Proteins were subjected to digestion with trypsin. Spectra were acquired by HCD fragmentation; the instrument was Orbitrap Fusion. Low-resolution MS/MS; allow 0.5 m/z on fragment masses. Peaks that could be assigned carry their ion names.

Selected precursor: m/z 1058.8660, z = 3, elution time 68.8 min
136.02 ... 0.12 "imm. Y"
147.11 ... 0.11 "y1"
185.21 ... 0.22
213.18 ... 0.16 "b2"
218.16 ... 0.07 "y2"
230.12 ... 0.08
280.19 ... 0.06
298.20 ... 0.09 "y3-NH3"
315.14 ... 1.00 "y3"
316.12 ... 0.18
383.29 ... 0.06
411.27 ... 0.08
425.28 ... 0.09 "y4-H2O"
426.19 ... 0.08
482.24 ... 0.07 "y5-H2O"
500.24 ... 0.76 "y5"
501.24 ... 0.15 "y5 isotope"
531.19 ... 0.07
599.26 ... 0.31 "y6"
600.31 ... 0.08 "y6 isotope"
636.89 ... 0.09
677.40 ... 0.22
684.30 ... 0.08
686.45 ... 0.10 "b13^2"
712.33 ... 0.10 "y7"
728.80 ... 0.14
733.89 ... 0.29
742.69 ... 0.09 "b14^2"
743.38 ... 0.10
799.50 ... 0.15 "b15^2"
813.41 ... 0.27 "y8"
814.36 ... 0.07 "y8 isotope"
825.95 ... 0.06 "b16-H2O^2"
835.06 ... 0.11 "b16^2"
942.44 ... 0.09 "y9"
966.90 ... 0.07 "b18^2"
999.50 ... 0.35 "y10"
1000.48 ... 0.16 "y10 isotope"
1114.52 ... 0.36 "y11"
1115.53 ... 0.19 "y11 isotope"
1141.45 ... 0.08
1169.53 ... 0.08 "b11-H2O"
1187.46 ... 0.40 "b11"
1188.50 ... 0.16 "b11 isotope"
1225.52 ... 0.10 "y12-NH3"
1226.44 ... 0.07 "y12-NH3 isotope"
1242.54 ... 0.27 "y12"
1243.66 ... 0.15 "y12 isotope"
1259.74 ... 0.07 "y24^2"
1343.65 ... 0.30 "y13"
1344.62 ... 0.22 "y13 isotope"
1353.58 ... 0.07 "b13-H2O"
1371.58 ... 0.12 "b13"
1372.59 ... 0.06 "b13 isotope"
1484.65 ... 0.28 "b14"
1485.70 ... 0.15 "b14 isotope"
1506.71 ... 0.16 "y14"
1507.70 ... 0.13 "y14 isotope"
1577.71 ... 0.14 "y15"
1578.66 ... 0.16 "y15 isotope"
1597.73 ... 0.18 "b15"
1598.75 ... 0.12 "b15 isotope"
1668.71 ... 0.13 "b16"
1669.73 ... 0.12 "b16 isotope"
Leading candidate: VLEN(+0.98)AEGDRTTPSIIAYTQDGETLVGQPAK - 90%
Mods: deamidation on N4 | Bonds covered: 19 of 29 | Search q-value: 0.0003 | Order not shown by the fragments: V1-L2, E3-E6, G7-T11, P12-S13, G26-Q27